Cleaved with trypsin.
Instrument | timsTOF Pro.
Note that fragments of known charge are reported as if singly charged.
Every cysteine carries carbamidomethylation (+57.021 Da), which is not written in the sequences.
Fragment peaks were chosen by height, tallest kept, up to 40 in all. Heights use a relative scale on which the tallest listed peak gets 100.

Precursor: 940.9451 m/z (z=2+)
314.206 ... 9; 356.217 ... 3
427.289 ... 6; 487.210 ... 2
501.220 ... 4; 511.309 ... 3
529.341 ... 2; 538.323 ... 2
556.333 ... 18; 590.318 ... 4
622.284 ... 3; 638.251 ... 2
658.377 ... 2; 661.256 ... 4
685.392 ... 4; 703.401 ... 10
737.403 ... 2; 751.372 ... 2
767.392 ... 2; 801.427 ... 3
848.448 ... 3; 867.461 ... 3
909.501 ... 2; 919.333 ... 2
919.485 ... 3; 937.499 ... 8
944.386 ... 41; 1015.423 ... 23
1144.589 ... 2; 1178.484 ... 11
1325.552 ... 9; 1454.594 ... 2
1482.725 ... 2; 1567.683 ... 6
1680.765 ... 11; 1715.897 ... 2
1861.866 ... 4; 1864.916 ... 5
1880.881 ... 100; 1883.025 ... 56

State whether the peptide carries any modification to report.
None.

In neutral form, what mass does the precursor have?
By the relation M = (m/z − 1.00728) × 2, M is 1879.876 Da.

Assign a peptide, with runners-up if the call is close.
TVLLEFYAPWCGHCK, probability 0.99

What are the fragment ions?
1880.881 [parent] | 944.386 [y_7] | 1015.423 [y_8] | 556.333 [b_5] | 1680.765 [y_13] | 1178.484 [y_9] | 703.401 [b_6] | 314.206 [b_3] | 1325.552 [y_10] | 937.499 [b_8] | 1567.683 [y_12] | 427.289 [b_4] | 661.256 [y_5] | 501.220 [y_4] | 685.392 [b_6-H2O] | 919.485 [b_8-H2O] | 848.448 [b_7-H2O] | 356.217 [internal LLE] | 1454.594 [y_11] | 638.251 [internal PWCGH] | 538.323 [b_5-H2O] | 909.501 [a_8]

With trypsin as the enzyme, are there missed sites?
No, none.